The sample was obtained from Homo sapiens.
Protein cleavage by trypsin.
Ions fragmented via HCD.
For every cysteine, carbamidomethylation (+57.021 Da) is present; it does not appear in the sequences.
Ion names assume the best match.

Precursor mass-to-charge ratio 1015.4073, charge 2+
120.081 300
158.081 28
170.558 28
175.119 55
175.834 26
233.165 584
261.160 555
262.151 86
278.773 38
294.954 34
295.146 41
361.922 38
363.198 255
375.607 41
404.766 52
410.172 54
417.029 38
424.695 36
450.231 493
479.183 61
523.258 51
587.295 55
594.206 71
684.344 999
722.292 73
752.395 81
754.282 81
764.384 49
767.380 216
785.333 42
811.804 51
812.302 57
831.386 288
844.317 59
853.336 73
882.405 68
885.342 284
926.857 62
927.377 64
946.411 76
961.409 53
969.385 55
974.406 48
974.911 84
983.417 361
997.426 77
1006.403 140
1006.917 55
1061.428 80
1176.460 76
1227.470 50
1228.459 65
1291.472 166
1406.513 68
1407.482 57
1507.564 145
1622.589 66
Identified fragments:
- 120.081: imm. F
- 175.119: y1
- 233.165: a2
- 261.160: b2
- 262.151: y2
- 295.146: int. FF
- 363.198: y3
- 410.172: int. FFD
- 450.231: y4
- 523.258: b4
- 587.295: y5
- 684.344: y6
- 754.282: y13 2+
- 767.380: y7-CH4SO
- 811.804: y14 2+
- 812.302: y14 2+ iso1
- 831.386: y7
- 853.336: y15-CH4SO 2+
- 882.405: y8-CH4SO
- 885.342: y15 2+
- 946.411: y8
- 969.385: b8
- 983.417: p-CH4SO 2+
- 1006.403: p-H2O 2+
- 1061.428: y9
- 1176.460: y10
- 1291.472: y11
- 1406.513: y12
- 1507.564: y13
- 1622.589: y14
Likeliest peptide: IFFDTDDDDDM[Oxidation]PHSTSR (firm, 99%)
Elemental formula: C84H120N22O35S
Monoisotopic mass: 2028.8007 Da
Mass error: -0.3 ppm
Matched intensity: 81%
Cleavages seen: 15 of 16
Source protein: E3 ubiquitin-protein ligase Praja-1 (PJA1, Q8NG27)
Neutral mass: 2028.800 Da
Residues the ladder does not order: I1-F2